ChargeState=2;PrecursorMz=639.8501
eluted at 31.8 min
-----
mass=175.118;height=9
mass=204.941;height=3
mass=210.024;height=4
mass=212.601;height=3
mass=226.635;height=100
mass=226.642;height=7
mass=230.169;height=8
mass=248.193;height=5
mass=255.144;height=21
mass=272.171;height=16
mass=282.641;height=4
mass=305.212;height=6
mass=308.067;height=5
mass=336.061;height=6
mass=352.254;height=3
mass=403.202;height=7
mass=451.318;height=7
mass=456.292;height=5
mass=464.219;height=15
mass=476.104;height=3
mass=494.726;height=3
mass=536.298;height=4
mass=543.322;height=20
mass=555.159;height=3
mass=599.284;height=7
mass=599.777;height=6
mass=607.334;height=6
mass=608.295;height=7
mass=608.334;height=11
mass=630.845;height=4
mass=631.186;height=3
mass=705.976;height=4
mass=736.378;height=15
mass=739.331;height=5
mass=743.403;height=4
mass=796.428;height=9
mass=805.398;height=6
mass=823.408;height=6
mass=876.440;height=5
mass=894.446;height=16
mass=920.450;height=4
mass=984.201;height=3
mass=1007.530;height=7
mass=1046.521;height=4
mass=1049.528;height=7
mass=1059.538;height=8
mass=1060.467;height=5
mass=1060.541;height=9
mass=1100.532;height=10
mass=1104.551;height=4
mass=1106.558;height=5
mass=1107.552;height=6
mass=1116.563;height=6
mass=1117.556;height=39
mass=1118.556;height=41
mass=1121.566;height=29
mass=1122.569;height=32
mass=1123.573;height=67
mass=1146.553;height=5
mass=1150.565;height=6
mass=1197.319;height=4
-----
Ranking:
- (tmtpro)-GSSAESALPR	confident, 99%
Modified residues: a TMTpro tag on the N-terminus | Error: -3.4 ppm | Share of listed intensity explained: 22% | Source protein: Striated muscle-specific serine/threonine-protein kinase (Speg, Q62407) | Protein positions: 2018-2027 | Taxon: Mus musculus | Precursor neutral mass: 1277.686 Da | Residues the ladder does not order: G1-S3
Identified fragments:
-----
mass=175.118;height=9 (y1)
mass=204.941;height=3 (?)
mass=210.024;height=4 (?)
mass=212.601;height=3 (?)
mass=226.635;height=100 (?)
mass=226.642;height=7 (?)
mass=230.169;height=8 (?)
mass=248.193;height=5 (?)
mass=255.144;height=21 (y2-NH3)
mass=272.171;height=16 (y2)
mass=282.641;height=4 (?)
mass=305.212;height=6 (intact tag)
mass=308.067;height=5 (?)
mass=336.061;height=6 (?)
mass=352.254;height=3 (?)
mass=403.202;height=7 (?)
mass=451.318;height=7 (?)
mass=456.292;height=5 (y4)
mass=464.219;height=15 (?)
mass=476.104;height=3 (?)
mass=494.726;height=3 (?)
mass=536.298;height=4 (b3)
mass=543.322;height=20 (y5)
mass=555.159;height=3 (?)
mass=599.284;height=7 (?)
mass=599.777;height=6 (?)
mass=607.334;height=6 (b4)
mass=608.295;height=7 (?)
mass=608.334;height=11 (?)
mass=630.845;height=4 (p-H2O++)
mass=631.186;height=3 (?)
mass=705.976;height=4 (?)
mass=736.378;height=15 (b5)
mass=739.331;height=5 (?)
mass=743.403;height=4 (y7)
mass=796.428;height=9 (?)
mass=805.398;height=6 (b6-H2O)
mass=823.408;height=6 (b6)
mass=876.440;height=5 (b7-H2O)
mass=894.446;height=16 (b7)
mass=920.450;height=4 (?)
mass=984.201;height=3 (?)
mass=1007.530;height=7 (b8)
mass=1046.521;height=4 (?)
mass=1049.528;height=7 (?)
mass=1059.538;height=8 (?)
mass=1060.467;height=5 (?)
mass=1060.541;height=9 (?)
mass=1100.532;height=10 (?)
mass=1104.551;height=4 (?)
mass=1106.558;height=5 (?)
mass=1107.552;height=6 (?)
mass=1116.563;height=6 (?)
mass=1117.556;height=39 (?)
mass=1118.556;height=41 (?)
mass=1121.566;height=29 (?)
mass=1122.569;height=32 (?)
mass=1123.573;height=67 (?)
mass=1146.553;height=5 (?)
mass=1150.565;height=6 (?)
mass=1197.319;height=4 (?)
-----

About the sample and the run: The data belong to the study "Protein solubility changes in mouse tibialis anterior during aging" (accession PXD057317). The analysed material came from Mus musculus. Sample conditions: material: tibialis anterior muscle; fraction: 42. Enzymatic digestion was performed using trypsin. Spectra were acquired by HCD fragmentation; the instrument was Orbitrap Exploris 480.